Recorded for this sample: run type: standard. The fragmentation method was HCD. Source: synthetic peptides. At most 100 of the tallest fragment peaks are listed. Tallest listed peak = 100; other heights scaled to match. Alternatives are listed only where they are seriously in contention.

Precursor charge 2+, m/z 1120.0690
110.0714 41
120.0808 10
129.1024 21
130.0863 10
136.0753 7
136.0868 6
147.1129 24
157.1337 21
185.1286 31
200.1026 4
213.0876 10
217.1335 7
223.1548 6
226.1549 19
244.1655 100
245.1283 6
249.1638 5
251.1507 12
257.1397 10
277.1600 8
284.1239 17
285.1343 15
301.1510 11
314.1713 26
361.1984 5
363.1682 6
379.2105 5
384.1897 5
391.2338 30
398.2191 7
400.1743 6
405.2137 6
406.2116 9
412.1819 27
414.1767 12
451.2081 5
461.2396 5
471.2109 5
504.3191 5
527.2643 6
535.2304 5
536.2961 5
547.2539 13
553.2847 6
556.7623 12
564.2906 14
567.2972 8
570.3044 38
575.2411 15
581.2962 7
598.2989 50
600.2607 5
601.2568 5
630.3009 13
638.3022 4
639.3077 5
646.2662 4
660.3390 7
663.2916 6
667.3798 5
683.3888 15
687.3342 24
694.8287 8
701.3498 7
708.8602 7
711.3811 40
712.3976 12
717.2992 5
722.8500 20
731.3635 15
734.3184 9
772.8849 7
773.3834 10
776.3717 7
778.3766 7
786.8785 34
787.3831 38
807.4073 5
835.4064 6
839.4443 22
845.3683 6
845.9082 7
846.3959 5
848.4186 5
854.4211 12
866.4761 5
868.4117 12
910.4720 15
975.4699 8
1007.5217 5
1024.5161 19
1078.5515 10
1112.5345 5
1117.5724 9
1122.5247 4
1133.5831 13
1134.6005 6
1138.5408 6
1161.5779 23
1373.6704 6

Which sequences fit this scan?
ALEFHLQANHPDAQYLFPK
Chance of being right: 99%

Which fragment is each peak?
* 110.0714 = H immonium
* 120.0808 = F immonium
* 129.1024 = y1-H2O
* 130.0863 = y1-NH3
* 136.0753 = Y immonium
* 147.1129 = y1
* 157.1337 = a2
* 185.1286 = b2
* 200.1026 = internal QA
* 213.0876 = internal PD
* 217.1335 = internal FP-CO
* 223.1548 = internal HL-CO
* 226.1549 = y2-H2O
* 244.1655 = y2
* 245.1283 = internal FP
* 251.1507 = internal HL
* 257.1397 = internal FH-CO
* 284.1239 = internal PDA
* 285.1343 = internal FH
* 314.1713 = b3
* 363.1682 = internal AQY
* 379.2105 = internal HLQ
* 391.2338 = y3
* 398.2191 = internal FHL
* 405.2137 = internal QYL
* 412.1819 = internal PDAQ
* 414.1767 = internal EFH
* 451.2081 = internal QANH
* 461.2396 = b4
* 504.3191 = y4
* 527.2643 = internal LEFH
* 570.3044 = a5
* 581.2962 = b10++
* 598.2989 = b5
* 667.3798 = y5
* 683.3888 = a6
* 687.3342 = b12++
* 711.3811 = b6
* 722.8500 = b13++
* 786.8785 = b14++
* 787.3831 = b14++ iso1
* 839.4443 = b7
* 866.4761 = y7
* 868.4117 = b15++
* 910.4720 = b8
* 1024.5161 = b9
* 1078.5515 = y9
* 1133.5831 = a10
* 1161.5779 = b10
* 1373.6704 = b12

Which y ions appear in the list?
y1, y2, y3, y4, y5, y7 and y9.

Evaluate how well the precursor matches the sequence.
Expected m/z 1120.0684; deviation +0.6 ppm.

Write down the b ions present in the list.
b2, b3, b4, b5, b6, b7, b8, b9, b10, b12, b13, b14 and b15.

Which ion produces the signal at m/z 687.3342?
m/z: 687.3342 | Ion: b12++ | Description: the first 12 residues (ALEFHLQANHPD), charge 2+